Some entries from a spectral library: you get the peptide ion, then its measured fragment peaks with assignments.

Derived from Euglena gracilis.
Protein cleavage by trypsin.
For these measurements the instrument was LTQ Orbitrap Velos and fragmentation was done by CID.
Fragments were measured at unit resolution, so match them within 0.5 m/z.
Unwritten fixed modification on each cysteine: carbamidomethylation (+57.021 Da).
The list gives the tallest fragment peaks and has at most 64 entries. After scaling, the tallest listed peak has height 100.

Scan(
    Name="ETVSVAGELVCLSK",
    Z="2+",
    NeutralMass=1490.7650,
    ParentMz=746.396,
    Mz=[234.1, 294.2, 312.2, 381.2, 399.2, 426.3, 452.3, 470.3, 480.2, 498.3, 507.3, 508.3, 516.3, 551.3, 569.3, 587.3, 606.4, 608.4, 626.2, 631.6, 638.3, 658.9, 692.6, 693.6, 711.1, 713.6, 716.9, 719.5, 720.5, 755.5, 808.5, 823.2, 842.8, 846.0, 848.4, 849.4, 850.5, 851.8, 856.9, 864.3, 866.3, 868.6, 886.5, 887.5, 888.4, 889.9, 905.5, 906.5, 949.5, 951.6, 958.5, 967.6, 968.7, 976.5, 977.6, 985.5, 986.6, 1075.7, 1162.7, 1163.7, 1258.7, 1327.9, 1345.8, 1346.8],
    intensity=[3, 3, 3, 16, 4, 3, 10, 6, 19, 19, 38, 3, 4, 7, 13, 4, 24, 3, 3, 5, 5, 4, 3, 6, 3, 3, 3, 21, 7, 5, 3, 6, 6, 3, 8, 5, 4, 5, 5, 3, 3, 7, 4, 3, 4, 3, 78, 34, 5, 3, 3, 12, 5, 100, 26, 10, 3, 11, 12, 6, 3, 3, 3, 5],
    assignment=["y(2)", "", "b(3)-H2O", "", "b(4)-H2O", "", "", "", "", "b(5)-H2O", "y(4)", "y(4) M+1", "b(5)", "", "b(6)-H2O", "b(6)", "y(5)", "", "", "y(12)++", "", "", "", "", "", "", "", "y(6)", "y(6) M+1", "b(8)-H2O", "", "", "", "", "y(7)", "y(7) M+1", "", "", "", "", "", "b(9)-H2O", "b(9)", "", "y(8)-NH3", "", "y(8)", "y(8) M+1", "", "", "y(9)-H2O", "b(10)-H2O", "b(10)-H2O M+1", "y(9)", "y(9) M+1", "b(10)", "b(10) M+1", "y(10)", "y(11)", "y(11) M+1", "b(12)", "b(13)-H2O", "", ""]
)
Probability: 99%

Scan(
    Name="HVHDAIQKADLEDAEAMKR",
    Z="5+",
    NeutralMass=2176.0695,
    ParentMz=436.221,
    Mz=[173.5, 175.1, 187.5, 209.2, 245.1, 245.9, 247.2, 249.2, 253.3, 277.3, 280.8, 303.4, 314.4, 323.3, 328.2, 334.4, 336.8, 353.3, 356.2, 357.3, 372.5, 374.3, 375.2, 387.0, 401.1, 410.6, 444.4, 446.4, 460.2, 466.6, 475.4, 479.7, 486.2, 488.5, 489.4, 490.4, 491.6, 492.4, 496.6, 505.4, 506.4, 509.4, 511.0, 512.4, 513.6, 514.4, 515.5, 516.4, 532.1, 540.3, 559.2, 560.4, 563.9, 570.5, 572.1, 589.3, 602.2, 624.8, 625.5, 634.3, 672.5, 679.8, 689.1, 737.5],
    intensity=[7, 5, 9, 5, 15, 6, 6, 18, 13, 8, 17, 6, 6, 8, 6, 5, 6, 15, 12, 5, 10, 6, 5, 6, 12, 12, 5, 6, 11, 10, 13, 8, 5, 4, 8, 5, 16, 6, 37, 12, 6, 5, 7, 9, 6, 6, 100, 14, 24, 23, 7, 12, 13, 9, 9, 9, 12, 8, 20, 5, 6, 6, 11, 5],
    assignment=["", "y(1)", "", "a(2)", "b(4)++", "", "", "", "y(4)++", "", "b(5)++", "y(2)", "", "", "", "", "", "y(6)++", "b(3)-H2O", "", "", "b(3)", "", "", "", "", "", "", "", "", "y(8)++", "", "", "", "", "", "", "", "", "y(4)", "", "", "", "", "", "", "b(14)+++", "", "y(9)++", "y(14)+++", "", "b(5)", "y(15)+++", "", "", "y(10)++", "y(16)+++", "y(11)++", "", "y(5)", "", "", "y(12)++", ""]
)
Probability: 99%

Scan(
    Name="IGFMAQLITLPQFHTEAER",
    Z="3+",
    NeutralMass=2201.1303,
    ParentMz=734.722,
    Mz=[273.3, 318.2, 336.2, 373.4, 407.2, 444.5, 475.3, 520.3, 540.6, 548.8, 549.6, 558.0, 558.9, 560.5, 605.2, 614.5, 615.4, 621.5, 629.6, 632.7, 647.2, 648.4, 649.4, 655.8, 665.2, 666.0, 678.1, 678.8, 685.9, 703.7, 744.6, 745.4, 761.5, 762.5, 769.2, 778.1, 779.1, 790.4, 833.4, 834.1, 842.2, 843.1, 844.7, 859.8, 860.9, 864.5, 874.6, 875.6, 877.7, 878.6, 889.6, 895.4, 943.2, 944.2, 951.8, 957.7, 1017.0, 1017.8, 1045.3, 1046.2, 1114.6, 1115.6, 1116.6, 1329.8],
    intensity=[4, 4, 3, 4, 7, 3, 4, 6, 3, 9, 6, 100, 11, 4, 11, 43, 11, 4, 4, 4, 4, 12, 4, 5, 70, 12, 13, 3, 4, 6, 8, 4, 15, 10, 4, 52, 4, 4, 28, 19, 50, 14, 4, 4, 5, 4, 9, 5, 83, 15, 10, 6, 33, 10, 3, 11, 11, 3, 32, 9, 29, 14, 3, 3],
    assignment=["", "b(3)", "", "", "", "", "", "b(5)", "", "y(9)-H2O++", "", "y(9)++", "", "", "y(5)", "y(10)++", "", "", "", "", "", "b(6)", "b(6) M+1", "", "y(11)++", "", "y(17)+++", "", "", "", "", "", "b(7)", "", "", "y(13)++", "", "", "y(14)-H2O++ or y(14)-NH3++", "", "y(14)++", "", "", "", "", "", "b(8)", "b(8) M+1", "y(15)++", "", "y(7)", "", "y(16)++", "", "", "b(9)-H2O", "y(17)++", "", "y(18)++", "", "y(9)", "y(9) M+1", "", ""]
)
Probability: 99%